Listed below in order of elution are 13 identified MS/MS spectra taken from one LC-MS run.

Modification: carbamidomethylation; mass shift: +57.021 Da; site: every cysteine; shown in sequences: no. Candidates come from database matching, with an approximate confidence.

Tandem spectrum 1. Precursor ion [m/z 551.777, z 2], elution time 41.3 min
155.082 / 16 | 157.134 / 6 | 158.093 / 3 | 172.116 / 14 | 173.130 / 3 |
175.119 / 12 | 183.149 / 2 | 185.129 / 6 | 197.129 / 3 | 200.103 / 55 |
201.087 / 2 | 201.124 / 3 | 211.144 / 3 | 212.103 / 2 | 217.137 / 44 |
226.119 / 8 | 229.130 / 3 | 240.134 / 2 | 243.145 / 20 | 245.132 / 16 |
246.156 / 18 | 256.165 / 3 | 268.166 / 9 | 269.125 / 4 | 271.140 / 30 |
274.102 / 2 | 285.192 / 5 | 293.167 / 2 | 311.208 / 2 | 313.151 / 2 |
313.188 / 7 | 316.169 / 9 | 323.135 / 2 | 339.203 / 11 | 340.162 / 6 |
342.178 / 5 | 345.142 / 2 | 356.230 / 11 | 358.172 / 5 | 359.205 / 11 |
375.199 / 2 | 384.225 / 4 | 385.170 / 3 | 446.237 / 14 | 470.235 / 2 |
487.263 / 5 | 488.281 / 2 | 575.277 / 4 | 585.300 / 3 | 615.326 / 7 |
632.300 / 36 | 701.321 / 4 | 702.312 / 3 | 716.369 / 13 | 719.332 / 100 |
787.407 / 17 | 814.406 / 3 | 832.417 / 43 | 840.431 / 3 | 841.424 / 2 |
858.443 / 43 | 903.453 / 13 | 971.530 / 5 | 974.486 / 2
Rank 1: AGAALSGEAEAR
Probability correct: 0.99
Calculated mass: 1101.5415 Da
Explained intensity: 60%
Explained peaks: 175.119 y_1 | 246.156 y_2 | 375.199 y_3 | 446.237 y_4 | 575.277 y_5 | 632.300 y_6 | 719.332 y_7 | 832.417 y_8 | 903.453 y_9 | 974.486 y_10 | 200.103 b_3 | 271.140 b_4 | 384.225 b_5 | 158.093 y_1-NH3 | 229.130 y_2-NH3 | 358.172 y_3-NH3 | 701.321 y_7-H2O | 702.312 y_7-NH3 | 814.406 y_8-H2O | 243.145 a_4 | 356.230 a_5 | 157.134 AL-CO internal | 173.130 LS-CO internal | 185.129 AL internal | 201.087 EA internal | 201.124 LS internal | 256.165 AAL internal | 274.102 SGE internal | 313.188 GAAL internal | 345.142 SGEA internal
Likely also present: MLAATQQPSR/2 at m/z 551.79, with 245.132 b_2 | 316.169 b_3 | 359.205 y_3 | 487.263 y_4 | 716.369 y_6 | 787.407 y_7 | 841.424 b_8 | 858.443 y_8 | 971.530 y_9

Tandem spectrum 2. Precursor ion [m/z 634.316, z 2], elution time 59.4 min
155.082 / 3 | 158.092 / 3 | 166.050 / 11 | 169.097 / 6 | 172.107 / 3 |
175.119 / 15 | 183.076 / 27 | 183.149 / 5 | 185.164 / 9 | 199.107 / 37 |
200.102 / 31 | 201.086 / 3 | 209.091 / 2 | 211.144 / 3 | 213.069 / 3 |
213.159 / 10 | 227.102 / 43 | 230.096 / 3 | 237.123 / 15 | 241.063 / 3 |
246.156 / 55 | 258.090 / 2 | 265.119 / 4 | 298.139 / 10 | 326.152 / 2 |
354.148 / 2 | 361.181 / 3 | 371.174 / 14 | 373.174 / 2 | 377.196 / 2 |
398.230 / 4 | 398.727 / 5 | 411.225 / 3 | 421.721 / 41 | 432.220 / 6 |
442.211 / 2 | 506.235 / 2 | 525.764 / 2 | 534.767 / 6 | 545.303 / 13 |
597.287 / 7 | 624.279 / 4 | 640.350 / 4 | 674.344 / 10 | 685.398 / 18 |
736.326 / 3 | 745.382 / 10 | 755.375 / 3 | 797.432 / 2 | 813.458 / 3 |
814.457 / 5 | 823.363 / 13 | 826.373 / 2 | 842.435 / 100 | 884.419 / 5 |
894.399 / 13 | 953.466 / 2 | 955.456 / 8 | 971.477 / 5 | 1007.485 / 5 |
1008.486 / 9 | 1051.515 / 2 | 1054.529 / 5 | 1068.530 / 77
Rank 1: AQPEPAELADAR
Probability correct: 0.99
Calculated mass: 1266.6204 Da
Explained intensity: 71%
Explained peaks: 175.119 y_1 | 246.156 y_2 | 361.181 y_3 | 432.220 y_4 | 545.303 y_5 | 674.344 y_6 | 745.382 y_7 | 842.435 y_8 | 421.721 y_8++ | 971.477 y_9 | 1068.530 y_10 | 534.767 y_10++ | 200.102 b_2 | 158.092 y_1-NH3 | 953.466 y_9-H2O | 525.764 y_10-H2O++ | 183.076 b_2-NH3 | 172.107 a_2 | 169.097 PA internal | 199.107 PE-CO internal | 201.086 AE internal | 209.091 PE-H2O internal | 227.102 PE internal | 298.139 EPA internal | 411.225 PAEL internal | 597.287 PAELAD internal
Likely also present: CPLASTEEMAR/2 at m/z 632.79, with 258.090 b_2 | 371.174 b_3 | 377.196 y_3 | 442.211 b_4 | 506.235 y_4 | 736.326 y_6 | 823.363 y_7 | 894.399 y_8 | 1007.485 y_9

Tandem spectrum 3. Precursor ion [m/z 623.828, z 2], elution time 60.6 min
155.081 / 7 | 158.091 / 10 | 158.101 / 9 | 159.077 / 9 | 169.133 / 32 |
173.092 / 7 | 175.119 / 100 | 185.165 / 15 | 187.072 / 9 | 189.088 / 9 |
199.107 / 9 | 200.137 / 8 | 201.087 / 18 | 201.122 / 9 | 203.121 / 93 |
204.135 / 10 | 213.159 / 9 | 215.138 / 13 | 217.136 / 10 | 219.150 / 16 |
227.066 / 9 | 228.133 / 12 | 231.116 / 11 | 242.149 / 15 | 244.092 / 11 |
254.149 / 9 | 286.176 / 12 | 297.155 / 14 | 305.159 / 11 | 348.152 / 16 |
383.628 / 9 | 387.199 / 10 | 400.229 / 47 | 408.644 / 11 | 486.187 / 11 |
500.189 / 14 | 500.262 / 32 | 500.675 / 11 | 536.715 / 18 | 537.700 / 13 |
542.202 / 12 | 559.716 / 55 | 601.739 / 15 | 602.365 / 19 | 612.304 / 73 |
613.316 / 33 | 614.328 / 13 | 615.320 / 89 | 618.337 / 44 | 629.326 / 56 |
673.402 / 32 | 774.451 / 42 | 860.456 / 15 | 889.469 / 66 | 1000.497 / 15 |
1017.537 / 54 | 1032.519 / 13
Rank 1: RTELEPQAFR
Probability correct: 0.85
Calculated mass: 1245.6466 Da
Explained intensity: 31%
Explained peaks: 175.119 y_1 | 618.337 y_5 | 860.456 y_7 | 387.199 b_3 | 629.326 b_5 | 158.091 y_1-NH3 | 305.159 y_2-NH3 | 612.304 b_5-NH3 | 615.320 precursor-NH3++ | 297.155 PQA internal

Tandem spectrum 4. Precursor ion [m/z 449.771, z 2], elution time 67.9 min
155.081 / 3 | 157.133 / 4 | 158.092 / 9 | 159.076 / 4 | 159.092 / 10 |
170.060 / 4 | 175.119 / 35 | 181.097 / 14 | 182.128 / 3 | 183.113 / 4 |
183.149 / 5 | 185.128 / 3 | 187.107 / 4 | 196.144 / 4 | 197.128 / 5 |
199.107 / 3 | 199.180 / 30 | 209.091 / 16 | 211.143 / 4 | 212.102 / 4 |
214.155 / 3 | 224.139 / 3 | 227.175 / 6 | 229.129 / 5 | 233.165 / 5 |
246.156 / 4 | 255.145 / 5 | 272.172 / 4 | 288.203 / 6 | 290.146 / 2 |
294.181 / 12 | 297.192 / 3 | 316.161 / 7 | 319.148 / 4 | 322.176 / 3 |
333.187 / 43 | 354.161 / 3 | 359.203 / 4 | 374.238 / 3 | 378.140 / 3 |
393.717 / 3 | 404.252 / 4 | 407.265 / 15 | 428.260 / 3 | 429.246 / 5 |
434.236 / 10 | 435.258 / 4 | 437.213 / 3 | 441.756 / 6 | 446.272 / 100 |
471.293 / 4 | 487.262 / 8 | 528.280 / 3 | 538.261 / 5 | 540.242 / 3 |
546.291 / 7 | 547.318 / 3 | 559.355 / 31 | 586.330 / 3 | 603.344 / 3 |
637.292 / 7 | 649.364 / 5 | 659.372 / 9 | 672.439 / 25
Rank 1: EPLIISAR
Probability correct: 0.99
Calculated mass: 897.5284 Da
Explained intensity: 61%
Explained peaks: 175.119 y_1 | 246.156 y_2 | 333.187 y_3 | 446.272 y_4 | 559.355 y_5 | 672.439 y_6 | 158.092 y_1-NH3 | 229.129 y_2-NH3 | 316.161 y_3-NH3 | 428.260 y_4-H2O | 429.246 y_4-NH3 | 209.091 b_2-H2O | 322.176 b_3-H2O | 435.258 b_4-H2O | 199.107 a_2 | 159.076 SA internal | 183.149 PL-CO internal | 199.180 LI-CO internal | 211.143 PL internal | 227.175 LI internal

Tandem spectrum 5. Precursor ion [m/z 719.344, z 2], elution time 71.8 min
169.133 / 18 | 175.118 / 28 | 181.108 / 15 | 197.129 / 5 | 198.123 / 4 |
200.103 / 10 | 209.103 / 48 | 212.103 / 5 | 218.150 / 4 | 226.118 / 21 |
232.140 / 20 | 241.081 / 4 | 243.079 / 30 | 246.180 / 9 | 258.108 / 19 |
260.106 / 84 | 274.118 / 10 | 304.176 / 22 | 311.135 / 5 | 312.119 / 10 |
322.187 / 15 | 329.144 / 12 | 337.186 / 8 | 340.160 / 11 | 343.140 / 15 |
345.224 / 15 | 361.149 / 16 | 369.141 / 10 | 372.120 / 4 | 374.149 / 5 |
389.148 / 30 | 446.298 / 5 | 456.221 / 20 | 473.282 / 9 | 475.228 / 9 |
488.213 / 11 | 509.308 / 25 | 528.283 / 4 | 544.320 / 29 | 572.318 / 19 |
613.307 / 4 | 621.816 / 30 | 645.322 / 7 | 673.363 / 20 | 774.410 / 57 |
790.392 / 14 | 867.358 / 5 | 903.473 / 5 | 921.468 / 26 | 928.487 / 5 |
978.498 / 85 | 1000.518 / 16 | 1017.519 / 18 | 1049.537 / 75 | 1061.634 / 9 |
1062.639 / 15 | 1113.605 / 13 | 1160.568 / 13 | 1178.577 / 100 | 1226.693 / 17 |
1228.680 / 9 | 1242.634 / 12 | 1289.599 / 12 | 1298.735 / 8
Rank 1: MQEAGFTEAQIGR
Probability correct: 0.99
Calculated mass: 1436.6718 Da
Explained intensity: 56%
Explained peaks: 175.118 y_1 | 232.140 y_2 | 345.224 y_3 | 473.282 y_4 | 544.320 y_5 | 673.363 y_6 | 337.186 y_6++ | 774.410 y_7 | 978.498 y_9 | 1049.537 y_10 | 1178.577 y_11 | 260.106 b_2 | 389.148 b_3 | 903.473 y_8-H2O | 1160.568 y_11-H2O | 1289.599 y_12-NH3 | 243.079 b_2-NH3 | 372.120 b_3-NH3 | 361.149 a_3 | 200.103 AQ internal | 258.108 QE internal | 311.135 QEA-H2O internal | 329.144 QEA internal

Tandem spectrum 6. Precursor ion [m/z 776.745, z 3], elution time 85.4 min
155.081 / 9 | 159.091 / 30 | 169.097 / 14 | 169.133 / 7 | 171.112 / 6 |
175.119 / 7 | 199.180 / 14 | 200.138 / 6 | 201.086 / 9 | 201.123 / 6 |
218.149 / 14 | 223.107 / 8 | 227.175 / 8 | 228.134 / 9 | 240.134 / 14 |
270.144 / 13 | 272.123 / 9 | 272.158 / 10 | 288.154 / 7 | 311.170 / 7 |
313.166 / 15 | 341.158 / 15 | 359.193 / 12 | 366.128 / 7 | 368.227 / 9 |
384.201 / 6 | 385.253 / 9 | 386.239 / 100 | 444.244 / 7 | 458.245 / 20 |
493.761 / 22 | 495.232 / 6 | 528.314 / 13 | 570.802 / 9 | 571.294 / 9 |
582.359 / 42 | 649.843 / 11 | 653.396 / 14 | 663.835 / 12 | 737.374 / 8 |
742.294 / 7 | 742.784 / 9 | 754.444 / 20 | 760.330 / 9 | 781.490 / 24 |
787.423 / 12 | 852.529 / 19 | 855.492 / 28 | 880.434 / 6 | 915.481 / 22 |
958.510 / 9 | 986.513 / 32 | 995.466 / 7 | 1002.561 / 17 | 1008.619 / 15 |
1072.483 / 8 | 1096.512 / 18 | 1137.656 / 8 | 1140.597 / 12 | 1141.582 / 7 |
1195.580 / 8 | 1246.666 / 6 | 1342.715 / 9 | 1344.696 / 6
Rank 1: ILGHASHAQAPGWFTTAPVPAAK
Probability correct: 0.99
Calculated mass: 2327.2175 Da
Explained intensity: 63%
Explained peaks: 218.149 y_2 | 386.239 y_4 | 582.359 y_6 | 653.396 y_7 | 754.444 y_8 | 855.492 y_9 | 1002.561 y_10 | 1342.715 y_13 | 227.175 b_2 | 787.423 b_8 | 915.481 b_9 | 458.245 b_9++ | 986.513 b_10 | 493.761 b_10++ | 1140.597 b_12 | 570.802 b_12++ | 663.835 b_13++ | 737.374 b_14++ | 200.138 y_2-H2O | 201.123 y_2-NH3 | 272.158 y_3-NH3 | 368.227 y_4-H2O | 199.180 a_2 | 155.081 PG internal | 169.097 AP internal | 171.112 LG internal | 240.134 PAA internal | 270.144 TAP internal | 341.158 PGW internal | 159.091 immonium W
Likely also present: AAAEAEGVAPISVPIR/2 at m/z 775.93, with 175.119 y_1 | 385.253 y_3 | 781.490 y_7 | 852.529 y_8 | 1008.619 y_10 | 1137.656 y_11

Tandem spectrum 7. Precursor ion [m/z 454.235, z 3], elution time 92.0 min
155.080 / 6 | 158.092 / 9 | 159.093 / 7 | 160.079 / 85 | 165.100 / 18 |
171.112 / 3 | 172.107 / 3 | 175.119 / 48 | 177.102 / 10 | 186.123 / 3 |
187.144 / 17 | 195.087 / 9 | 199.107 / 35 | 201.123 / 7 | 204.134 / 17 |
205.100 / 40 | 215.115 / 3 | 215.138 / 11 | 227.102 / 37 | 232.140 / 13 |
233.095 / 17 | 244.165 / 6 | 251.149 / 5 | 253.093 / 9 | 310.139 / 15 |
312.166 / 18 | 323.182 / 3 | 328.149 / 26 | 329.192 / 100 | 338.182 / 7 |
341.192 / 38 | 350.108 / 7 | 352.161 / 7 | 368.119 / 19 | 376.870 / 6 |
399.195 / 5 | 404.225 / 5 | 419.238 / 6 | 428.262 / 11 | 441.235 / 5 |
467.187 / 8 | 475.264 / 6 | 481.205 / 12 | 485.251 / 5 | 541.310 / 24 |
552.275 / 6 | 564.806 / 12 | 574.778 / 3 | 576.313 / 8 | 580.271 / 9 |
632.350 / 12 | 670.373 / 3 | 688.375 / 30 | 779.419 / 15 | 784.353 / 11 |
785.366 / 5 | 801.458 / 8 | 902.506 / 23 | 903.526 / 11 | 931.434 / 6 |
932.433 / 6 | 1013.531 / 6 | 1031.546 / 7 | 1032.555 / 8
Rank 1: MTPETLFSLHGK
Probability correct: 0.99
Calculated mass: 1359.6857 Da
Explained intensity: 32%
Explained peaks: 204.134 y_2 | 341.192 y_3 | 541.310 y_5 | 688.375 y_6 | 801.458 y_7 | 902.506 y_8 | 1031.546 y_9 | 564.806 y_10++ | 376.870 y_10+++ | 233.095 b_2 | 186.123 y_2-H2O | 323.182 y_3-H2O | 1013.531 y_9-H2O | 205.100 a_2 | 310.139 TPE-H2O internal | 328.149 TPE internal | 338.182 SLH internal | 441.235 PETL internal | 485.251 FSLH internal | 1032.555 y_9 isotope
Likely also present: IDDHVFGFVPGR/3 at m/z 453.57, with 175.119 y_1 | 232.140 y_2 | 329.192 y_3 | 428.262 y_4 | 481.205 b_4 | 580.271 b_5 | 632.350 y_6 | 779.419 y_7 | 931.434 b_8

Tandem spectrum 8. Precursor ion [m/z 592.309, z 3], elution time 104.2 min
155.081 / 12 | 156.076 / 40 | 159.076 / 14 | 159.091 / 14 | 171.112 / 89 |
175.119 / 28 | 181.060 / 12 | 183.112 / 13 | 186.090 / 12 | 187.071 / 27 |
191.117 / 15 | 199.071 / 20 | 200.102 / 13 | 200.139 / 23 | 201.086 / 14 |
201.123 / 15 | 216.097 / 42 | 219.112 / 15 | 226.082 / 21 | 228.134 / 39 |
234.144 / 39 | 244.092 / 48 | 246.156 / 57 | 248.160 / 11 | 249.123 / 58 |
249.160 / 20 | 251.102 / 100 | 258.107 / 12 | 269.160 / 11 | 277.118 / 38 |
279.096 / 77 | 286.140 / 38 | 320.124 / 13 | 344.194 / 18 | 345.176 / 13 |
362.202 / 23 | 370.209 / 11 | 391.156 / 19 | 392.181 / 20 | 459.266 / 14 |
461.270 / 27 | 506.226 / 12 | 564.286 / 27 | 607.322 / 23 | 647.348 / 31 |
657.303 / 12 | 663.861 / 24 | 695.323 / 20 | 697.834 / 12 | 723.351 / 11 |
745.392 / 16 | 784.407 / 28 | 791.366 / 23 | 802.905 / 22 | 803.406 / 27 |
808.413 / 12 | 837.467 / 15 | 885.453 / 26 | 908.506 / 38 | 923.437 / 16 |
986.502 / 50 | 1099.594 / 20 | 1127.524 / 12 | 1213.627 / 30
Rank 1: AVDYLNLTTHWVQSK
Probability correct: 0.99
Calculated mass: 1773.9050 Da
Explained intensity: 36%
Explained peaks: 234.144 y_2 | 362.202 y_3 | 461.270 y_4 | 647.348 y_5 | 784.407 y_6 | 885.453 y_7 | 986.502 y_8 | 1099.594 y_9 | 1213.627 y_10 | 607.322 y_10++ | 663.861 y_11++ | 745.392 y_12++ | 802.905 y_13++ | 171.112 b_2 | 286.140 b_3 | 344.194 y_3-H2O | 345.176 y_3-NH3 | 392.181 DYL internal | 506.226 DYLN internal | 159.091 immonium W | 803.406 y_13++ isotope

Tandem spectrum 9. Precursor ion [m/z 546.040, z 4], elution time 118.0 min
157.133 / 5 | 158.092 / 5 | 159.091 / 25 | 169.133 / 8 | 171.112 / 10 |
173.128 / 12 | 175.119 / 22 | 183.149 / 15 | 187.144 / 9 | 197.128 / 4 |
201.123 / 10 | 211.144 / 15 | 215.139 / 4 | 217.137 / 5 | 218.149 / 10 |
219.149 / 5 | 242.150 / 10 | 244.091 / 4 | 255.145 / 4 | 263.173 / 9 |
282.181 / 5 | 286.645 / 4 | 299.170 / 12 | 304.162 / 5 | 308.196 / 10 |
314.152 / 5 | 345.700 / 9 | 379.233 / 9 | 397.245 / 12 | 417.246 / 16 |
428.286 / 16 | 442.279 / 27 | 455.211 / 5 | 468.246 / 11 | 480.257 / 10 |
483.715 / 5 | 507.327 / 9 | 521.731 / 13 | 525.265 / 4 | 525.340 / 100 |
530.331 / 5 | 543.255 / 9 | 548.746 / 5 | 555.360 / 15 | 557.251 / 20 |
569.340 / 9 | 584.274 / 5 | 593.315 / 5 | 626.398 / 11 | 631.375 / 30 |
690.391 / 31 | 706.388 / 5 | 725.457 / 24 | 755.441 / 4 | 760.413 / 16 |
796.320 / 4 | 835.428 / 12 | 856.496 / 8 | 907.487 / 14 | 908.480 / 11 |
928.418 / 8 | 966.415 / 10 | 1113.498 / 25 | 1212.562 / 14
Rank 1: FGLETGHDANAVLMSLPPLAK
Probability correct: 0.90
Calculated mass: 2180.1300 Da
Explained intensity: 36%
Explained peaks: 218.149 y_2 | 428.286 y_4 | 525.340 y_5 | 263.173 y_5++ | 725.457 y_7 | 856.496 y_8 | 928.418 b_9 | 521.731 b_10++ | 1113.498 b_11 | 557.251 b_11++ | 1212.562 b_12 | 201.123 y_2-NH3 | 282.181 PLA internal | 308.196 LPP internal | 379.233 PPLA internal
Likely also present: AHVDGILEIPLASFR/3 at m/z 546.64, with 175.119 y_1 | 480.257 y_4 | 690.391 y_6 | 706.388 b_7 | 835.428 b_8

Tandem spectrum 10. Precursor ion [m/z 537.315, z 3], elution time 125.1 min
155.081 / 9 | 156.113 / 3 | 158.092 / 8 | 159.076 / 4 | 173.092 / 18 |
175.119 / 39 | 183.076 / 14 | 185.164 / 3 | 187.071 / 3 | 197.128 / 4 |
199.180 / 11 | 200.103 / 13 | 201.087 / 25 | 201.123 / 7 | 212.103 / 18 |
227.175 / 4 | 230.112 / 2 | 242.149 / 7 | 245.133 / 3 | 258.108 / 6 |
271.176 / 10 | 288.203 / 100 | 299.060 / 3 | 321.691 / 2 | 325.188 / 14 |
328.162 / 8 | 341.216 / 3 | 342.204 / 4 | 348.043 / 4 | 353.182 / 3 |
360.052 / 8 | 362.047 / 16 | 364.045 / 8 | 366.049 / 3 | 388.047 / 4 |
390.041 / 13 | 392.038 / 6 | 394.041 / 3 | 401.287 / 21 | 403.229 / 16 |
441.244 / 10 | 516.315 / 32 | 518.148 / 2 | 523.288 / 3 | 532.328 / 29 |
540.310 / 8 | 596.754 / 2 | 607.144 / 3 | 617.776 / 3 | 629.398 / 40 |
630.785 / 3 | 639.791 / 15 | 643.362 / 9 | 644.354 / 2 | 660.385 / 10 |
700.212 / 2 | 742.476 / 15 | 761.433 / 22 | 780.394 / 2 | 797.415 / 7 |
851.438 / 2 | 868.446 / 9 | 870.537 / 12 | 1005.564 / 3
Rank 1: AQQLVAEGALLLDLR
Probability correct: 0.99
Calculated mass: 1608.9199 Da
Explained intensity: 65%
Explained peaks: 175.119 y_1 | 288.203 y_2 | 403.229 y_3 | 516.315 y_4 | 629.398 y_5 | 742.476 y_6 | 870.537 y_8 | 200.103 b_2 | 328.162 b_3 | 441.244 b_4 | 540.310 b_5 | 797.415 b_8 | 868.446 b_9 | 158.092 y_1-NH3 | 271.176 y_2-NH3 | 761.433 y_14-NH3++ | 183.076 b_2-NH3 | 523.288 b_5-NH3 | 780.394 b_8-NH3 | 159.076 EG-CO internal | 173.092 AE-CO internal | 187.071 EG internal | 199.180 LL-CO internal | 201.087 AE internal | 227.175 LL internal | 242.149 QL internal | 258.108 AEG internal | 341.216 QLV internal | 342.204 LLD internal

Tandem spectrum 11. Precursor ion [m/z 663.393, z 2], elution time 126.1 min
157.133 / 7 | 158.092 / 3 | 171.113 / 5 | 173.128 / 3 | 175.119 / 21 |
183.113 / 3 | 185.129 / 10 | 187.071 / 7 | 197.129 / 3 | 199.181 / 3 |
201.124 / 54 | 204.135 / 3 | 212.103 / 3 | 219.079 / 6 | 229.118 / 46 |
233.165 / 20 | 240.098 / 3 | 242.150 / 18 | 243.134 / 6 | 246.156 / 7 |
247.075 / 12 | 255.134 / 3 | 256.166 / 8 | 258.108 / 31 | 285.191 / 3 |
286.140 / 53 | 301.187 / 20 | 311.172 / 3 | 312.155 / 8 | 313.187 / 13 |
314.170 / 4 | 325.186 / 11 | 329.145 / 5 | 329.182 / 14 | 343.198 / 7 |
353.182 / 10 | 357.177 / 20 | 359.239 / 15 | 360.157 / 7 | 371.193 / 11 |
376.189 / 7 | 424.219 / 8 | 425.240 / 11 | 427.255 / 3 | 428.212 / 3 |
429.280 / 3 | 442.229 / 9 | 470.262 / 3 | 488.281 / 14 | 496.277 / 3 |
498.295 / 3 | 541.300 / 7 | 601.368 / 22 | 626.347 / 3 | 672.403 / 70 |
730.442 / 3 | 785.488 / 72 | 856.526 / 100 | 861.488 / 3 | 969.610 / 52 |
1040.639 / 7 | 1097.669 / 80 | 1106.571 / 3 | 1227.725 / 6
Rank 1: VEGALAIALEIAR
Probability correct: 0.99
Calculated mass: 1324.7715 Da
Explained intensity: 79%
Explained peaks: 175.119 y_1 | 246.156 y_2 | 359.239 y_3 | 488.281 y_4 | 601.368 y_5 | 672.403 y_6 | 785.488 y_7 | 856.526 y_8 | 969.610 y_9 | 1040.639 y_10 | 1097.669 y_11 | 229.118 b_2 | 286.140 b_3 | 357.177 b_4 | 470.262 b_5 | 541.300 b_6 | 158.092 y_1-NH3 | 201.124 a_2 | 329.182 a_4 | 157.133 AL-CO internal | 185.129 AL internal | 187.071 EG internal | 240.098 EGA-H2O internal | 242.150 GAL internal | 243.134 LE internal | 256.166 ALA internal | 258.108 EGA internal | 313.187 GALA internal | 314.170 ALE internal | 371.193 EGAL internal | 427.255 IALE internal

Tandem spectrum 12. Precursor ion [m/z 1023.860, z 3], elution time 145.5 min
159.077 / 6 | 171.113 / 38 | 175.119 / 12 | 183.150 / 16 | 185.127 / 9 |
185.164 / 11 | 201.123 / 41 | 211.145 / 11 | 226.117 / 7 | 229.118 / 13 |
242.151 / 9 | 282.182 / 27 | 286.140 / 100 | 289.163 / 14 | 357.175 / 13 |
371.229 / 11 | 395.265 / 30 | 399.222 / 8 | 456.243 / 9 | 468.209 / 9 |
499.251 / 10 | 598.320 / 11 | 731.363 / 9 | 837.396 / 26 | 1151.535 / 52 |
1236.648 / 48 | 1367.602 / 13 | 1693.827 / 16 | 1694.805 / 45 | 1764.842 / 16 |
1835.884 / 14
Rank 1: AVDIQAPIALIEAAGGIVTDWQGGPAHEGGR
Probability correct: 0.90
Calculated mass: 3068.5679 Da
Explained intensity: 76%
Explained peaks: 175.119 y_1 | 289.163 y_3 | 837.396 y_9 | 1151.535 y_11 | 1367.602 y_13 | 1764.842 y_18 | 1835.884 y_19 | 171.113 b_2 | 286.140 b_3 | 399.222 b_4 | 598.320 b_6 | 371.229 a_4 | 183.150 PI-CO internal | 185.127 IA internal | 201.123 VT internal | 211.145 PI internal | 226.117 GPA internal | 229.118 DI internal | 242.151 IQ internal | 282.182 API internal | 357.175 DIQ internal | 395.265 PIAL internal | 456.243 VDIQ internal

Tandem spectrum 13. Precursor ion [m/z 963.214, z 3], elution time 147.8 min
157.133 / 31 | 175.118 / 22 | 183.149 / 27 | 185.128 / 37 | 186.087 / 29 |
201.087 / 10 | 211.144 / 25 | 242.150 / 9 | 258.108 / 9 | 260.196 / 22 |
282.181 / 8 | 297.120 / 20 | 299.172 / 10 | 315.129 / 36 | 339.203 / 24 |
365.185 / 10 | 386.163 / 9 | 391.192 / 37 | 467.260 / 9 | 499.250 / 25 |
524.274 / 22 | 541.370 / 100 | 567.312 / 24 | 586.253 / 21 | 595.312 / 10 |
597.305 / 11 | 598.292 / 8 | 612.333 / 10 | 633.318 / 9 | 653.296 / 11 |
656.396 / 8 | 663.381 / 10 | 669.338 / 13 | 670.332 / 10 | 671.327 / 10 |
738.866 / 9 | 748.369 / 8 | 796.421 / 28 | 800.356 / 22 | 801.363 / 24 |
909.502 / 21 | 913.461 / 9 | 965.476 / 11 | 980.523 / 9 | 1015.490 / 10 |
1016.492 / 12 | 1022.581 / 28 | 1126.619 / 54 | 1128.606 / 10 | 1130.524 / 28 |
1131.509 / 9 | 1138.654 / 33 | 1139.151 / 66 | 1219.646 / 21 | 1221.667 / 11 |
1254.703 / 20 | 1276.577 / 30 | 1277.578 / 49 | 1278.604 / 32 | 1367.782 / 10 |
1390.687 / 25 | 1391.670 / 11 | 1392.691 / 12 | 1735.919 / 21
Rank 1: LAEGQLPLQQTLDLLKPMLEDPAILK
Probability correct: 0.90
Calculated mass: 2886.6140 Da
Explained intensity: 43%
Explained peaks: 260.196 y_2 | 541.370 y_5 | 656.396 y_6 | 1126.619 y_10 | 1254.703 y_11 | 1367.782 y_12 | 1138.654 y_20++ | 185.128 b_2 | 499.250 b_5 | 612.333 b_6 | 595.312 b_6-NH3 | 157.133 a_2 | 258.108 AEG internal | 282.181 PAI internal | 297.120 EGQ-H2O internal | 299.172 GQL internal | 315.129 EGQ internal | 339.203 QLP internal | 386.163 AEGQ internal | 467.260 PLQQ internal | 586.253 PMLED internal | 1139.151 y_20++ isotope

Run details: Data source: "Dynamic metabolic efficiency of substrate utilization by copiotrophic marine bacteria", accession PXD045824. The study's record names Alteromonas macleodii and Ruegeria pomeroyi DSS-3. Conditions of this sample: strain: DSS-3; material: cells; medium: acetate. The digesting enzyme was trypsin. The data come from Orbitrap Fusion.